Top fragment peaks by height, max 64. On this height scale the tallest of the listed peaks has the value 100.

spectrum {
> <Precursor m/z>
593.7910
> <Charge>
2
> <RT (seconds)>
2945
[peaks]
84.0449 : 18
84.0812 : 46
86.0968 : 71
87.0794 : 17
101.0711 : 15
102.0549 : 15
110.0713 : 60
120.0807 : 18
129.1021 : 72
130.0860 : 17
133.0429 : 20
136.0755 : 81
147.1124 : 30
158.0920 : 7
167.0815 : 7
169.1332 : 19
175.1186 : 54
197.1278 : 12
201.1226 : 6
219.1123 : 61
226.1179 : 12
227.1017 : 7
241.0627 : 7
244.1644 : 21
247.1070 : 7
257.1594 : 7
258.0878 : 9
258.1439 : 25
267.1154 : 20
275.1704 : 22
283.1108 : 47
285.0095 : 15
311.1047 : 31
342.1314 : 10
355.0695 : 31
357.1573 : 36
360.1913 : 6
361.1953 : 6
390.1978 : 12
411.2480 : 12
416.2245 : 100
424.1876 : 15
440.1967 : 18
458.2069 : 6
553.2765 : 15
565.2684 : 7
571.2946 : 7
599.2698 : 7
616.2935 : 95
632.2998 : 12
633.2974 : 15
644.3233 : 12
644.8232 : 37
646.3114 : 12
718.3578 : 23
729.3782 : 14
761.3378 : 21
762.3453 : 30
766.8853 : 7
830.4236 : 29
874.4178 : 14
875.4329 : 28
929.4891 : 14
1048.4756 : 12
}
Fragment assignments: y1 = 147.1124; y2 = 275.1704; y3 = 390.1978; y5 = 616.2935; y6 = 729.3782; y7 = 830.4236; y8 = 929.4891; b2 = 258.0878; b3 = 357.1573; b4 = 458.2069; b5 = 571.2946; y1-H2O = 129.1021; y1-NH3 = 130.0860; y2-H2O = 257.1594; y2-NH3 = 258.1439; y5-NH3 = 599.2698; b4-H2O = 440.1967; b5-H2O = 553.2765; a1 = 133.0429; internal PED = 342.1314; immonium E-H2O = 84.0449; immonium K-NH3 = 84.0812; immonium L/I = 86.0968; immonium Q = 101.0711; immonium E = 102.0549
Likeliest peptide: C(+57.02)PVTIPEDQK [99%]
Monoisotopic mass: 1185.5700 Da | Backbone bonds with an ion: 7 of 9 | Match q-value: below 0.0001 | Source protein: Poly(A)-specific ribonuclease PARN (Parn, Q8VDG3) | Residues: 162-171 | Protein's organism: Mus musculus | Residues the ladder does not order: C1-P2, P6-E7

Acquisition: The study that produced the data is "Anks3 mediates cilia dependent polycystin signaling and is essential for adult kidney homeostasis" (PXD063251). The sample was taken from Mus musculus. The sample: strain: Pkd1 flox/flox; Pax8rtTA; TetOCre; material: primary kidney cell culture; extract: anti-Anks3 immunoprecipitate, 75 kDa gel band. Proteins were proteolysed with trypsin. These spectra were measured on Q Exactive Plus.